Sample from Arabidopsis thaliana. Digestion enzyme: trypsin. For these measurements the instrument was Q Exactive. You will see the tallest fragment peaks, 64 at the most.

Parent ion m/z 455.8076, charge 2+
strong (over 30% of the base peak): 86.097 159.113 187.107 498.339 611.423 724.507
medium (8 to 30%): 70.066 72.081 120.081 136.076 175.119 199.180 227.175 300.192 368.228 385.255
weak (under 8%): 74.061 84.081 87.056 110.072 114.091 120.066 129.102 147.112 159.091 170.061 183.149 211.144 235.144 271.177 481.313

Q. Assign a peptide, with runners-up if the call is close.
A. SVLILPLR [0.99]

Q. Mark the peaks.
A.
a2	159.113
imm(L/I)	86.097
b2	187.107
y4	498.339
y6	724.507
y5	611.423
y1	175.119
imm(V)	72.081
int. LI-28	199.180
y3	385.255
y3-17	368.228
imm(P)	70.066
int. LI	227.175
b3	300.192
int. LP	211.144
int. LP-28	183.149
y4-17	481.313
y2-17	271.177

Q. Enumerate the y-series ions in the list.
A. y1, y3, y4, y5 and y6.

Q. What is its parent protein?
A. Nicalin (At3g44330, A0A654FDL4), residues 82 to 89 (not unique: other genes encoding it, 3).